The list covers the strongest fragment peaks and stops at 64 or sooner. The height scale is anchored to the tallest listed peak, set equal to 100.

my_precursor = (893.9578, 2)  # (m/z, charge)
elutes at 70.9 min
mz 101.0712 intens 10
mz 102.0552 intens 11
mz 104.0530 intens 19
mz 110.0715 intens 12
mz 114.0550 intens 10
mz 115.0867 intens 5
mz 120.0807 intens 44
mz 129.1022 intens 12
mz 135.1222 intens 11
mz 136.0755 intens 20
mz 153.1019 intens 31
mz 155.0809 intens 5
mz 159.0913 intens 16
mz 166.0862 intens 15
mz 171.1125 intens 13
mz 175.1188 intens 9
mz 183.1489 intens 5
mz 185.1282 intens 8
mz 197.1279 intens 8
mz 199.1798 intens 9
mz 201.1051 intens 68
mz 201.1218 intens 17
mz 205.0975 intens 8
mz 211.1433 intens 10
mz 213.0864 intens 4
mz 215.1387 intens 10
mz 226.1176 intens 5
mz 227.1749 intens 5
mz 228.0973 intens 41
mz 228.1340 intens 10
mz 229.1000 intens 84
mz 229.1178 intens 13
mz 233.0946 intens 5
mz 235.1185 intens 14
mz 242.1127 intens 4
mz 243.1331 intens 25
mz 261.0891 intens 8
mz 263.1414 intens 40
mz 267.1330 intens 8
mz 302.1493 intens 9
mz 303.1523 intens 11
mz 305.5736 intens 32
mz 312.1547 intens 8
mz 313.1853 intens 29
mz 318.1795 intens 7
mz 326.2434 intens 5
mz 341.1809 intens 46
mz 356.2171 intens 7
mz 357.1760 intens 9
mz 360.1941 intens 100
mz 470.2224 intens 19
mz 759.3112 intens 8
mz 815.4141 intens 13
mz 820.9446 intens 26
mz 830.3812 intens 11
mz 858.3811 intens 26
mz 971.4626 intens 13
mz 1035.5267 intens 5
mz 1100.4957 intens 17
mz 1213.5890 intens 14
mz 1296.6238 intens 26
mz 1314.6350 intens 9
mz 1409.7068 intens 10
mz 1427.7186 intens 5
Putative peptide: YTEMPHVIEITLPML
ID confidence: 0.99
Modifications: none
Molecular formula: C82H131N17O23S2
Cleavages seen: 8 of 14
Organism: Mus musculus
Observed mass: 1785.901 Da
Specificity: one end was not made by the enzyme
Peak identities:
m/z 263.1414: y2
m/z 360.1941: y3
m/z 759.3112: b6
m/z 858.3811: b7
m/z 971.4626: b8
m/z 1100.4957: b9
m/z 1213.5890: b10
m/z 1314.6350: b11
m/z 1427.7186: b12
m/z 1296.6238: b11-H2O
m/z 1409.7068: b12-H2O
m/z 830.3812: a7
m/z 356.2171: int IEI
m/z 102.0552: E immonium
m/z 104.0530: M immonium
m/z 110.0715: H immonium
m/z 136.0755: Y immonium

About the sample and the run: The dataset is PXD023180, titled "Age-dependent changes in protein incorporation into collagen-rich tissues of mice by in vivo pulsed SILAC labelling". Sample source (organism): Mus musculus. The sample: treatment: pulsed SILAC heavy lysine diet. The protease here was trypsin. Fragmentation technique: HCD.